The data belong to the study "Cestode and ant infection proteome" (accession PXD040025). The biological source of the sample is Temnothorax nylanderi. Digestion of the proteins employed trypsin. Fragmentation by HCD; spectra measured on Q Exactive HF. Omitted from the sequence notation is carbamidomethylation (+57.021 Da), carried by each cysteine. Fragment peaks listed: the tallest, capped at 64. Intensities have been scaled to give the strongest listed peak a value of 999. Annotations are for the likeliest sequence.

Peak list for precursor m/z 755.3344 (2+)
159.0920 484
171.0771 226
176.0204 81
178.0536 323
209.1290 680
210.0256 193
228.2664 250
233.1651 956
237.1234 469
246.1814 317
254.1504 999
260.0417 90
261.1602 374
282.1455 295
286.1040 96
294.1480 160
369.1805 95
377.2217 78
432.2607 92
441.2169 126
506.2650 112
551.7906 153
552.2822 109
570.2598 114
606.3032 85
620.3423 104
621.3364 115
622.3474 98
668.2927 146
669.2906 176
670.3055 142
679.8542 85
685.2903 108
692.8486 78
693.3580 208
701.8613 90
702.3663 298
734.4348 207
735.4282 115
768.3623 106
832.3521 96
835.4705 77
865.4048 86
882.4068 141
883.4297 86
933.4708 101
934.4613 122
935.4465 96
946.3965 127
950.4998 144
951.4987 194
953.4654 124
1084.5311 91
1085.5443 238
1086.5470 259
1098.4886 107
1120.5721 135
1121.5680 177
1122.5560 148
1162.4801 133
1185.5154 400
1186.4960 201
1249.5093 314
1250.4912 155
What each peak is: y(2) +M[Oxidation]K (294.1480); y(3) +F (441.2169); y(4) +E (570.2598); y(5) +D (685.2903); y(6) +F (832.3521); y(7) +N (946.3965); y(9) +SE (1162.4801); y(10) +S (1249.5093); b(2) +LF (261.1602); y(3)-CH4SO (377.2217); y(4)-CH4SO (506.2650); y(6)-CH4SO (768.3623); a(2) (233.1651)
Suggested sequence: LFSSENFDEFM[Oxidation]K
Assignment confidence: 99%
Mods: oxidation on M11 | Formula: C68H96N14O23S | Share of listed intensity explained: 22% | Bonds covered: 8 of 11 | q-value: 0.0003 | Source protein: Fatty acid-binding protein, muscle (LOC112452146, A0A6J1PF15) | Position in protein: 12-23 | Precursor neutral mass: 1508.654 Da | Order taken from the database: L1-F2, S4-E5, M11-K12